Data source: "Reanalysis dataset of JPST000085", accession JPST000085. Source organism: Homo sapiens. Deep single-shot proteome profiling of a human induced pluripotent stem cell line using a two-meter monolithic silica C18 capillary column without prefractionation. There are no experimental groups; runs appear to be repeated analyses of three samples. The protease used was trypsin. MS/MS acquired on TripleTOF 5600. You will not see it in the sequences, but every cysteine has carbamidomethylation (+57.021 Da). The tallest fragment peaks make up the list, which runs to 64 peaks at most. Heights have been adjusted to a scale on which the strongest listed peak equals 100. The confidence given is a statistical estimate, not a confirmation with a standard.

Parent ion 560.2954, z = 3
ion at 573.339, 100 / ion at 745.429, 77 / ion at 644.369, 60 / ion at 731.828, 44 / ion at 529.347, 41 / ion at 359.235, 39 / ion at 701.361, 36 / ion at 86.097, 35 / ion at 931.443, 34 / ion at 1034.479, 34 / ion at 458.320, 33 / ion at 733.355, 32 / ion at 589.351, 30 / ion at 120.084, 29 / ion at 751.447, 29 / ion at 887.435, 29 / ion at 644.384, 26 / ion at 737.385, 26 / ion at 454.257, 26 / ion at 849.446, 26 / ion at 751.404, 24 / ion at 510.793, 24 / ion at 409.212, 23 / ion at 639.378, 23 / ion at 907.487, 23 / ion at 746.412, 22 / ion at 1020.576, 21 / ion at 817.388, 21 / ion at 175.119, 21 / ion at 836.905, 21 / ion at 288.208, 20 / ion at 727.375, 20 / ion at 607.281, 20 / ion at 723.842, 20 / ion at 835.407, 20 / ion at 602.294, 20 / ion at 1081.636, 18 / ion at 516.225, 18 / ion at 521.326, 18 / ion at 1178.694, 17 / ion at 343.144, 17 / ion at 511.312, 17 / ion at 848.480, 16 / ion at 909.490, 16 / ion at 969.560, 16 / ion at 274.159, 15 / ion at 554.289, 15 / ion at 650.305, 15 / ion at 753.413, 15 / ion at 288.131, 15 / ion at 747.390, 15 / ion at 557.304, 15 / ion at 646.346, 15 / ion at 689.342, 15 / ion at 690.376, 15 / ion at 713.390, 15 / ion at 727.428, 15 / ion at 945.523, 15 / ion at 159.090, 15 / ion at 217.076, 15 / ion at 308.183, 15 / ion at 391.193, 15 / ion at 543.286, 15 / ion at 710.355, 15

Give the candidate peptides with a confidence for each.
1. LWLDGYSVTDAVALR (0.99)

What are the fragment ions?
y7 745.429, y6 644.369, y5 529.347, y3 359.235, imm. L/I 86.097, y4 458.320, b7-H2O 817.388, y1 175.119, y2 288.208, b7 835.407, prec-H2O^3 554.289, y13^2 690.376, y7-H2O 727.428, imm. W 159.090

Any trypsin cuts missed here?
There are none.

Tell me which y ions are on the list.
y1, y2, y3, y4, y5, y6, y7 and y13.

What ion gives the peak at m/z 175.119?
The peak at m/z 175.119 belongs to y1, i.e. the last residue (R), charge 1+.